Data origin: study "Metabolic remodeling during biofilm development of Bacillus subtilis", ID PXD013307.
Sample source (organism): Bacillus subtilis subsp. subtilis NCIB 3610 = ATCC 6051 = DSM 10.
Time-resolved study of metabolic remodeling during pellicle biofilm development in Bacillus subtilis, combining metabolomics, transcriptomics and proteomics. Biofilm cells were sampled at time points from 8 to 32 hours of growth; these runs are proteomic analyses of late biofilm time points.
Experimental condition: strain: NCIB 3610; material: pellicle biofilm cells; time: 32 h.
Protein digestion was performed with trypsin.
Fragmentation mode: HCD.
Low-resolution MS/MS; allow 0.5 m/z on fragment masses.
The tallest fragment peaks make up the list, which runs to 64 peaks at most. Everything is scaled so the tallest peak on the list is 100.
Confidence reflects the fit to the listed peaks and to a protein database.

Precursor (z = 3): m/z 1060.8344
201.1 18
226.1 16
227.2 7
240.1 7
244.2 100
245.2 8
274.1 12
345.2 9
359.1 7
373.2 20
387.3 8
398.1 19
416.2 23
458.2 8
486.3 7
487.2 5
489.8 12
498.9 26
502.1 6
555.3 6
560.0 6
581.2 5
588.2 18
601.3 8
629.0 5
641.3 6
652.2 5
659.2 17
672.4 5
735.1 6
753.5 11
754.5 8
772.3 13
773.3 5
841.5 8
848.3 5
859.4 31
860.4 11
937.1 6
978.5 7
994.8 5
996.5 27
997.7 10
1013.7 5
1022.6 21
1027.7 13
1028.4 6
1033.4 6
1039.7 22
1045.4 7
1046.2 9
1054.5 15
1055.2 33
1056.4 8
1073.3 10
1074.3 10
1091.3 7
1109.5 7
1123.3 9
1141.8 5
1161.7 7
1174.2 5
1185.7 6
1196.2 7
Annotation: 201.1 (b2) | 226.1 (y2-18) | 240.1 (b3-18) | 244.2 (y2) | 345.2 (y3) | 373.2 (b4) | 398.1 (y4-18) | 416.2 (y4) | 458.2 (a5) | 486.3 (b5) | 498.9 (y10^2) | 555.3 (y11^2) | 588.2 (y6) | 601.3 (b6) | 629.0 (y12^2) | 641.3 (y7-18) | 659.2 (y7 or b12^2) | 672.4 (y13^2) | 772.3 (y8) | 773.3 (y8 iso1) | 859.4 (y9) | 860.4 (y9 iso1) | 978.5 (y10-18) | 996.5 (y10) | 997.7 (y10 iso1) | 1027.7 (b18-18^2 or y28^3) | 1054.5 (y19^2) | 1073.3 (b10) | 1109.5 (y11) | 1123.3 (y20^2) | 1161.7 (b20^2)
Peptide call: VTGDIDFSTHPM(+15.99)LEDYSFLHSIAGDATPK
Probability: 99%
Mass error: +1.8 ppm
Share of listed intensity explained: 63%
Backbone bonds with an ion: 16 of 28
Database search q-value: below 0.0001
Precursor neutral mass: 3179.481 Da
Order not shown by the fragments: V1-T2, G3-D4, F7-T9, P11-Y16, I22-A23, G24-D25, P28-K29